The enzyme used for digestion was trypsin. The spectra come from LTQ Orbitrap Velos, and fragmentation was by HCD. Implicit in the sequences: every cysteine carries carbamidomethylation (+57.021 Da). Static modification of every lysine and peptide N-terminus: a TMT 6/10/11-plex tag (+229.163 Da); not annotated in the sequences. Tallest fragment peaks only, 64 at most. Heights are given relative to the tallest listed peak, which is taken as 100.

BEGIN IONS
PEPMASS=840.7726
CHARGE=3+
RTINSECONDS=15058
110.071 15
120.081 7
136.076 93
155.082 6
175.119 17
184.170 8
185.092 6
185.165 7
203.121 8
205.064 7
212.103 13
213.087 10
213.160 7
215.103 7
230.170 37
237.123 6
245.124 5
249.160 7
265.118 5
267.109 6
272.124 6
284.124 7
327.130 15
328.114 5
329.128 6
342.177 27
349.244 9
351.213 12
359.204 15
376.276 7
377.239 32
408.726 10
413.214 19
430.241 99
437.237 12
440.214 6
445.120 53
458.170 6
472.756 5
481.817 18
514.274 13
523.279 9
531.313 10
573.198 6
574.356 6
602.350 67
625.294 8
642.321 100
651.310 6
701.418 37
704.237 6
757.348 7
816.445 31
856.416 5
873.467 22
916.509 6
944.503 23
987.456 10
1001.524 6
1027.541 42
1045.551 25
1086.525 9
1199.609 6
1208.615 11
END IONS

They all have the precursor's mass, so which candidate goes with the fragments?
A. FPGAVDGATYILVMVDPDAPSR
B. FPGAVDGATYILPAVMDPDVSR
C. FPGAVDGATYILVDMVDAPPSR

(A)

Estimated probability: 99%
Explained peaks: 120.081 is imm(F), 136.076 is imm(Y), 155.082 is internal PG, 175.119 is y1, 185.092 is internal PS, 185.165 is internal LV-CO, 213.087 is internal DP, 213.160 is internal LV, 215.103 is internal VD, 230.170 is tag ion, 237.123 is internal TY-CO, 245.124 is y2-NH3, 265.118 is internal TY, 272.124 is internal VDG, 284.124 is internal PDA, 328.114 is internal DPD, 342.177 is y3-NH3, 349.244 is a1, 359.204 is y3, 377.239 is b1, 413.214 is y4-NH3, 430.241 is y4, 440.214 is internal PGAVD, 531.313 is b3, 574.356 is a4, 602.350 is b4, 625.294 is y6-NH3, 642.321 is y6, 701.418 is b5, 757.348 is y7, 816.445 is b6, 856.416 is y8, 873.467 is b7, 916.509 is a8, 944.503 is b8, 987.456 is y9, 1027.541 is b9-H2O, 1045.551 is b9, 1086.525 is y10, 1199.609 is y11, 1208.615 is b10